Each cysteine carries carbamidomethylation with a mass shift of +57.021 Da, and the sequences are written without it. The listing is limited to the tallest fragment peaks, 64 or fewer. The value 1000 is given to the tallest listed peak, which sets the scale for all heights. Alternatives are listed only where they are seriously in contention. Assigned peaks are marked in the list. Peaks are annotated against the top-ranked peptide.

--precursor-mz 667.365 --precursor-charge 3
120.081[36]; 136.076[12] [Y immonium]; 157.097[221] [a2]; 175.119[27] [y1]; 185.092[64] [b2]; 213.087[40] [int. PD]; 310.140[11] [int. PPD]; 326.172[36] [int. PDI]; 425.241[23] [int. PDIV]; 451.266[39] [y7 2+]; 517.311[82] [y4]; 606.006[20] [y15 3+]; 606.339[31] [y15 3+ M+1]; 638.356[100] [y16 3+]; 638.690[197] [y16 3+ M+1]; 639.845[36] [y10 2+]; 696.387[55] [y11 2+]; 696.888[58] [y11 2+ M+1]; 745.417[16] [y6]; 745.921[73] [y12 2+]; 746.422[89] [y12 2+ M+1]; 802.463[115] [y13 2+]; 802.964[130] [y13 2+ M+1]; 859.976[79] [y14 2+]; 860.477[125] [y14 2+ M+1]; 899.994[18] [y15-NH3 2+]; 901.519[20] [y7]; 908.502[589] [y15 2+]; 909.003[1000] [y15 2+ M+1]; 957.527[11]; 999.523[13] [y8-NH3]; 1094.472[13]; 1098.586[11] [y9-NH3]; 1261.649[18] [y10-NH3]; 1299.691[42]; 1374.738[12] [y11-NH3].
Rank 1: SPPDIVLYVDRLDLQTR, high, 99%
Theoretical neutral mass: 1999.0738 Da | Cleavages seen: 11 of 16 | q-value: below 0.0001 | Precursor neutral mass: 1999.073 Da

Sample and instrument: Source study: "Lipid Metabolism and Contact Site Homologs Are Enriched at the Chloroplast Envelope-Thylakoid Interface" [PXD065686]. Sample source (organism): Lathyrus oleraceus. The proteins underwent trypsin digestion. Data were collected on Orbitrap Eclipse.